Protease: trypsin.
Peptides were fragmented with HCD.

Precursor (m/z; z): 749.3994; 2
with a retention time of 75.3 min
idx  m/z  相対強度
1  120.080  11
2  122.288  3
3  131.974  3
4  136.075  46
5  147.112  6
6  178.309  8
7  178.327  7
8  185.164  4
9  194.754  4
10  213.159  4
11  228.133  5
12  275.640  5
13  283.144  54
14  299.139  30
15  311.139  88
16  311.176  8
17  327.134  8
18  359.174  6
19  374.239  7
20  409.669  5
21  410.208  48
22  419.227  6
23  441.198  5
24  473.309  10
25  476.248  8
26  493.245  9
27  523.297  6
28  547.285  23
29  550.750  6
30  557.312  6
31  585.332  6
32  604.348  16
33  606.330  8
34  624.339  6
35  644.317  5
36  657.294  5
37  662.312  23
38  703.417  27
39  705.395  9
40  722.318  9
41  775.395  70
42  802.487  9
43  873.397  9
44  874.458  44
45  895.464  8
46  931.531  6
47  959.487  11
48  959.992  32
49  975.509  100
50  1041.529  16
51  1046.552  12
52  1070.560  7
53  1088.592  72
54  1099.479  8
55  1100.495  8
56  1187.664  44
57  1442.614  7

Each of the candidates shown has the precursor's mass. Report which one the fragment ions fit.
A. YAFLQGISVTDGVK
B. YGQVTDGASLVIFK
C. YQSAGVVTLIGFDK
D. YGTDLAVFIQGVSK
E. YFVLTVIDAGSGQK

E
b and y ion matches: 1 for A, 1 for B, 1 for C, 1 for D and 14 for E.

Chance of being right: 99%
Peak assignments:
m/z 120.080: imm(F)
m/z 136.075: imm(Y)
m/z 147.112: y1
m/z 185.164: int. VL-CO
m/z 213.159: int. VL
m/z 283.144: a2
m/z 311.139: b2
m/z 410.208: b3
m/z 419.227: y4
m/z 476.248: y5
m/z 523.297: b4
m/z 547.285: y6
m/z 585.332: y12-H2O++
m/z 606.330: b5-H2O
m/z 624.339: b5
m/z 662.312: y7
m/z 705.395: b6-H2O
m/z 775.395: y8
m/z 874.458: y9
m/z 975.509: y10
m/z 1088.592: y11
m/z 1187.664: y12
Probable second peptide in the scan: YYENRFPEVDEVVMVQVK, 3+, precursor 748.70. Ions: b2 327.134, y3 374.239, y4 473.309, y5 604.348, y6 703.417, y7 802.487, y8 931.531, y9 1046.552, b8 1099.479